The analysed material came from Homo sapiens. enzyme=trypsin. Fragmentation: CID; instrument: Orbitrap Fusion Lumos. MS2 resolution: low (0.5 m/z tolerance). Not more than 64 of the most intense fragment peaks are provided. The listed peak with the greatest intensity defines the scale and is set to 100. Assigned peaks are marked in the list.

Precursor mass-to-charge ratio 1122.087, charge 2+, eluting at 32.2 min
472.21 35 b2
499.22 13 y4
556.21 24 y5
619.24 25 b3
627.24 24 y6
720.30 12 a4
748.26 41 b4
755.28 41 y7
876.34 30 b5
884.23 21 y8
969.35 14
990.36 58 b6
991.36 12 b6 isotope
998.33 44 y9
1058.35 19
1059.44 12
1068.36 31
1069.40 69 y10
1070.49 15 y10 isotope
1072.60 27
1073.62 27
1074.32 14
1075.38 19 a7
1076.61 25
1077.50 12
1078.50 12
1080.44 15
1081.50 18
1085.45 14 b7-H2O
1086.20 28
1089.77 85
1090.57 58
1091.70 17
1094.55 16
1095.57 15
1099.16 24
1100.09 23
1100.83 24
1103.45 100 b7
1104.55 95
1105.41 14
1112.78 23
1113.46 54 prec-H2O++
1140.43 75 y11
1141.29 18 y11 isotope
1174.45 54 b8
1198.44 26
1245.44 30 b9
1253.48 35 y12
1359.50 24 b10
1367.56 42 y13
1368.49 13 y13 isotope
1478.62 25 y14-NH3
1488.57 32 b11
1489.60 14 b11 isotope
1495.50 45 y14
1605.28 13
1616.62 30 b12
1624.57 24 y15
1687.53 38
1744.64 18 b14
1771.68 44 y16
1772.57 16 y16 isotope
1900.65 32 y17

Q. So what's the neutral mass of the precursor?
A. Computed: 2242.159 Da. Method: (m/z − 1.00728) × 2.

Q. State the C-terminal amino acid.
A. Arginine, i.e. R.

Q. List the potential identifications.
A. [+229.1629]-IEFEQNLAANEQAGPINR
Estimated probability: 0.99

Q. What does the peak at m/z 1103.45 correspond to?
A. The signal at m/z 1103.45 is annotated b7: the first 7 residues (IEFEQNL), charge 1+.